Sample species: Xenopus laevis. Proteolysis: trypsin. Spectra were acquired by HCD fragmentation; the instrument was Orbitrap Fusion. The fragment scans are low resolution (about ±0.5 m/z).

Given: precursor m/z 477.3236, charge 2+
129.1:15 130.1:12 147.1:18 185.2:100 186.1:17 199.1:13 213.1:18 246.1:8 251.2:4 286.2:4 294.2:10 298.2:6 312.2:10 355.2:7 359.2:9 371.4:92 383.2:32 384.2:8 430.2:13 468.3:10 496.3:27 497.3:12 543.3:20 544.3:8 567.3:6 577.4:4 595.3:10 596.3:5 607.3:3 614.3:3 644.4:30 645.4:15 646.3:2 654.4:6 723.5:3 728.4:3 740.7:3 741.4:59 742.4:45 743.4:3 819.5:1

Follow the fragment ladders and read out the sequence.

Taking the precursor at m/z 477.3236 with its charge of 2+, we get a neutral mass of 952.633 Da.

y series, read from the C-terminus, beginning at water plus a proton (19.018):
y1 147.1: +128.1 = K/Q
y2 246.1: +99.0 = V
y3 359.2: +113.1 = L/I
y4 430.2: +71.0 = A
y5 543.3: +113.1 = L/I
y6 644.4: +101.1 = T
y7 741.4: +97.0 = P
Subtracting the last y ion from MH+: 212.2 = possibly D + P, or L/I + V (order not shown)

Series: b; read from: N-terminus; start: a proton (1.007):
b2 213.1: +212.1 = possibly D + P, or L/I + V (order not shown)
b 595.3: +382.2 = a stretch of undetermined residues
Final b -> MH+ less water: 340.3 = a stretch of undetermined residues

Reading, N- to C-terminus: <212.1>PTLALV(K/Q) (unresolved stretches are given as masses). L stands for leucine or isoleucine, which have the same mass.

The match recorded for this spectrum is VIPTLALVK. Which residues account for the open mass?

212.1 Da is VI, whose residues add up to 212.152.
Its calculated mass is 952.632 Da, and the precursor gives 952.633.

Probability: 99%
Peak annotations:
m/z 129.1: y(1)-H2O
m/z 147.1: y(1)
m/z 185.2: a(2)
m/z 213.1: b(2)
m/z 246.1: y(2)
m/z 359.2: y(3)
m/z 371.4: y(7)(2+)
m/z 430.2: y(4)
m/z 468.3: precursor-H2O(2+)
m/z 496.3: a(5)
m/z 543.3: y(5)
m/z 544.3: y(5)+i
m/z 567.3: a(6)
m/z 577.4: b(6)-H2O
m/z 595.3: b(6)
m/z 596.3: b(6)+i
m/z 644.4: y(6)
m/z 645.4: y(6)+i
m/z 723.5: y(7)-H2O
m/z 741.4: y(7)